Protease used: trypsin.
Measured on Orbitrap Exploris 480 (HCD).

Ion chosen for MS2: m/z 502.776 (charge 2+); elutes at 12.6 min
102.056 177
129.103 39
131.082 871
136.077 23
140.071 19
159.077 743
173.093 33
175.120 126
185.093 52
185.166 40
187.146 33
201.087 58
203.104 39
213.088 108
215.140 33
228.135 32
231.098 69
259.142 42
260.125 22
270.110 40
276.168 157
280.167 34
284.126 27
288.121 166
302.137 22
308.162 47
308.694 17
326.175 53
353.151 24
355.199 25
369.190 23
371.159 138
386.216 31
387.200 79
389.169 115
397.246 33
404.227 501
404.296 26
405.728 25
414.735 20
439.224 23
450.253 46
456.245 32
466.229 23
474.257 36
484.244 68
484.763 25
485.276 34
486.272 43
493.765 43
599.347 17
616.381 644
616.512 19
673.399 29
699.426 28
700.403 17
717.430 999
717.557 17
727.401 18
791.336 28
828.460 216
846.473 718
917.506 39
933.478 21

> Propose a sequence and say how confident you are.
SAETLVQTR, very strong

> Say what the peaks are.
717.430	y(6)
131.082	a(2)
159.077	b(2)
846.473	y(7)
616.381	y(5)
404.227	y(3)
828.460	y(7)-H2O
102.056	Imm-E
288.121	b(3)
276.168	y(2)
371.159	b(4)-H2O
175.120	y(1)
389.169	b(4)
213.088	int. ET-H2O
387.200	y(3)-NH3
231.098	int. ET
484.244	b(5)-H2O
201.087	int. AE
450.253	y(8)-H2O 2+
493.765	precursor-H2O 2+
486.272	y(4)-NH3
259.142	y(2)-NH3
270.110	b(3)-H2O
917.506	y(8)
203.104	int. ET-CO
187.146	int. TL-CO
173.093	int. AE-CO
215.140	int. TL
228.135	int. VQ
386.216	y(3)-H2O
699.426	y(6)-H2O
284.126	int. AET-H2O
260.125	a(3)
302.137	int. AET
414.735	y(7)-H2O 2+
700.403	y(6)-NH3
308.694	y(5) 2+

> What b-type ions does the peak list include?
b2, b3 and b4.

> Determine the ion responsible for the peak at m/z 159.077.
The ion b(2) accounts for m/z 159.077: the first 2 residues (SA), charge 1+.